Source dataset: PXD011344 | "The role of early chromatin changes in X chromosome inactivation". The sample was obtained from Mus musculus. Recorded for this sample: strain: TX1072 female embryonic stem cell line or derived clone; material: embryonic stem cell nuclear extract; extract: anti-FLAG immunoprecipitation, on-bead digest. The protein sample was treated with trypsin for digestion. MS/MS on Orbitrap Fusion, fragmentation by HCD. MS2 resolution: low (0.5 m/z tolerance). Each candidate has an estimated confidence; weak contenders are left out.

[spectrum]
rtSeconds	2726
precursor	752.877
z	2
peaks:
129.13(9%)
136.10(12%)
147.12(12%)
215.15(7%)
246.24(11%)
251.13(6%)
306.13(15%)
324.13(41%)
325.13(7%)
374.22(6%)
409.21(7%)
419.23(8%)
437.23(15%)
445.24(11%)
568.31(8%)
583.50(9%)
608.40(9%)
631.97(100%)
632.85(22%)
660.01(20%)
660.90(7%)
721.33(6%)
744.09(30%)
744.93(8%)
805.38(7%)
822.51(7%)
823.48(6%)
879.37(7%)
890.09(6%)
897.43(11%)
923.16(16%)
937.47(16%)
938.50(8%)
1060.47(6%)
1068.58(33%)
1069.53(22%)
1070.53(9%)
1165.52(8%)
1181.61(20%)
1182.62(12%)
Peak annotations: b_3 (324.13); y_9 (1068.58); precursor-H2O(2+) (744.09); y_9 13C (1069.53); y_10 (1181.61); y_11(2+) (660.01); y_8 (937.47); b_3-H2O (306.13); b_4 (437.23); y_1 (147.12); y_10 13C (1182.62); imm. Y (136.10); b_8 (897.43); y_2 (246.24); y_4 (445.24); y_1-H2O (129.13); y_5 (608.40); y_8 13C (938.50); b_4-H2O (419.23); b_5 (568.31); a_4 (409.21); y_7-NH3 (805.38); b_8-H2O (879.37); y_7 (822.51); y_6 (721.33); y_3 (374.22); b_9 (1060.47)
Best hit: EGHLMDTLYAQVK
Chance of being right: 99%
Not ruled out: n/a
Modified residues: none
Theoretical neutral mass: 1503.7392 Da
Bonds covered: 11 of 12
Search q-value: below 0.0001